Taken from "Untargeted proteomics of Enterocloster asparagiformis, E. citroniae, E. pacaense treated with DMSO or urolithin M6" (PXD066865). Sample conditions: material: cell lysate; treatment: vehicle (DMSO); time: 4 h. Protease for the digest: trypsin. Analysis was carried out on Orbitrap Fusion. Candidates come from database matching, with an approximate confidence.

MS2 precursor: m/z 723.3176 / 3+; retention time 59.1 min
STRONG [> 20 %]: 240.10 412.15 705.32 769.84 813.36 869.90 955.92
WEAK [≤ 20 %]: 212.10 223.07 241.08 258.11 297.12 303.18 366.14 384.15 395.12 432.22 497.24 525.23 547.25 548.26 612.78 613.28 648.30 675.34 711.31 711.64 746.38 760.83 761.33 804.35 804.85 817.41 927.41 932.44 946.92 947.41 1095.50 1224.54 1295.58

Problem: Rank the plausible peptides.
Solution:
1. EQGDLSENAEYDAAKDEQR	0.99

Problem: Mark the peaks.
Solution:
- b2-H2O, 240.10
- b2-NH3, 241.08
- b2, 258.11
- b3-H2O, 297.12
- y2, 303.18
- b4-H2O, 412.15
- y3, 432.22
- b5-H2O, 525.23
- y4, 547.25
- y9^2, 548.26
- y10^2, 612.78
- y10^2 13C, 613.28
- y11^2, 648.30
- y5, 675.34
- y12^2, 705.32
- y6, 746.38
- y13-H2O^2, 760.83
- y13-NH3^2, 761.33
- y13^2, 769.84
- y14-H2O^2, 804.35
- y14-NH3^2, 804.85
- y14^2, 813.36
- y7, 817.41
- y15^2, 869.90
- y16^2, 927.41
- y8, 932.44
- y17-H2O^2, 946.92
- y17-NH3^2, 947.41
- y17^2, 955.92
- y9, 1095.50
- y10, 1224.54
- y11, 1295.58

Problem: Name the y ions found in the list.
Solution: y2, y3, y4, y5, y6, y7, y8, y9, y10, y11, y12, y13, y14, y15, y16 and y17.

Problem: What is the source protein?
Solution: Transcription elongation factor GreA (greA, C0D2S8, [Clostridium] asparagiforme), residues 40 to 58 (other genes whose proteins hold it: 2).

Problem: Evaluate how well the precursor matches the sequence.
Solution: Calc. m/z 723.3173, error +0.4 ppm.